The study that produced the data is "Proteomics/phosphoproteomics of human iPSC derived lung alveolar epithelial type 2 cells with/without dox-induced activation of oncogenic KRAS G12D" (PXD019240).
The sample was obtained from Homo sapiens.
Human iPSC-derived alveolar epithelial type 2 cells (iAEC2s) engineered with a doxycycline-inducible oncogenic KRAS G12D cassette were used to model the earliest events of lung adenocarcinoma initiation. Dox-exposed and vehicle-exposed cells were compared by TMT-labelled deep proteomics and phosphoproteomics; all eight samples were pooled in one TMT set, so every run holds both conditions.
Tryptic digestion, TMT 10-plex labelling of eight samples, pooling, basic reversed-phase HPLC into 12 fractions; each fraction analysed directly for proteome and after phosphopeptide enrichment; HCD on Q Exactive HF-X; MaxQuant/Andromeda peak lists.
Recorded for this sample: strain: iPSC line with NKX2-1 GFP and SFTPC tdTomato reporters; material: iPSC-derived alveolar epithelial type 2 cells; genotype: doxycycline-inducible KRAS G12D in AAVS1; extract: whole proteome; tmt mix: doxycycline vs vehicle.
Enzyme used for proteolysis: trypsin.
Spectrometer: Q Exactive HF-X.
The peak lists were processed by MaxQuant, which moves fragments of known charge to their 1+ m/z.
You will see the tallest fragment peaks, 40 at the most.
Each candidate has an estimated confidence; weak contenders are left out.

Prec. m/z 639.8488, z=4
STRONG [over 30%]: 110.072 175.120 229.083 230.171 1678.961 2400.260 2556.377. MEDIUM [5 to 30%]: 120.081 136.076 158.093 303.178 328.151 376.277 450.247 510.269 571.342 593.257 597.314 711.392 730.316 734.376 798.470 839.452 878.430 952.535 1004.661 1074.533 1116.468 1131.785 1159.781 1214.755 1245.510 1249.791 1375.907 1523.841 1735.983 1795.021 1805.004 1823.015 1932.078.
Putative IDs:
- [TMT6plex]-SK[TMT6plex]K[TMT6plex]QPFC[Carbamidomethyl]DGSHFFQR | 0.99
PTMs: a TMT 6/10/11-plex tag on the N-terminus, a TMT 6/10/11-plex tag on K2, a TMT 6/10/11-plex tag on K3 and carbamidomethylation on C7
Mass error: -0.6 ppm
Explained intensity: 59%
Backbone bonds with an ion: 8 of 14
Organism: Homo sapiens
Neutral mass: 2555.366 Da
Order not fixed by the main ion series: S1-Q4, P5-D8
Annotated peaks:
H immonium: 110.072
y1: 175.120
tag ion: 230.171
parent: 2556.377
b8: 1678.961
y4: 597.314
y2: 303.178
y5: 734.376
y7: 878.430
b4: 1159.781
a10: 1795.021
a4: 1131.785
F immonium: 120.081
b9: 1735.983
y3: 450.247
b10: 1823.015
b10-H2O: 1805.004
y1-NH3: 158.093